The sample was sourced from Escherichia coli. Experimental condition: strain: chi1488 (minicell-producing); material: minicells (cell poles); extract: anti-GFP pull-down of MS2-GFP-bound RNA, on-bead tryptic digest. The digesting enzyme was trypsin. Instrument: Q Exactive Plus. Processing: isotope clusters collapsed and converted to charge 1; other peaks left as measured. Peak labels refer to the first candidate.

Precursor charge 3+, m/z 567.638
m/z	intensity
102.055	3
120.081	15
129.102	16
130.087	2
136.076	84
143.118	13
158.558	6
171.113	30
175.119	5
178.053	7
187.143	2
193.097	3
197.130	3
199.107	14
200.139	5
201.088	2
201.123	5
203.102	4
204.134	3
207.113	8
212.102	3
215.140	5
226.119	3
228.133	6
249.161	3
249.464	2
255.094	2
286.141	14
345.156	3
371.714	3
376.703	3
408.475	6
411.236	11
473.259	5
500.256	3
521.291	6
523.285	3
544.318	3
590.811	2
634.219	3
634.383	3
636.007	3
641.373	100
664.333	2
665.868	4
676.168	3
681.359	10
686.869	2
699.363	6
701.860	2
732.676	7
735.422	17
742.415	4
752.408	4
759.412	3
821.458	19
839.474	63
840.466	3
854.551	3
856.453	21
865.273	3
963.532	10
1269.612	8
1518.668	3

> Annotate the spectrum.
641.373 y6+, 136.076 Imm-Y, 839.474 y8+, 171.113 int(VA), 821.458 y8-H2O+, 199.107 int(PT), 143.118 int(VA-CO), 411.236 y8-H2O++, 681.359 b7-H2O+, 699.363 b7+, 228.133 b2+, 215.140 int(TI), 175.119 y1+, 200.139 a2+, 742.415 y7+, 544.318 y5+, 371.714 y7++, 102.055 Imm-E, 197.130 int(TI-H2O), 523.285 int(PTPNL), 212.102 int(PN), 187.143 int(TI-CO), 201.088 int(AE), 701.860 y13++

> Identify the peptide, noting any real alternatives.
QVAETIGYPTPNLAAR, probability 98%

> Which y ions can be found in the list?
y1, y5, y6, y7, y8 and y13.

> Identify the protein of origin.
Spermidine/putrescine-binding periplasmic protein (potD, P0AFK9), residues 286 to 301.

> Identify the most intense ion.
Identity of m/z 641.373: y6+ - the last 6 residues (PNLAAR), charge 1+.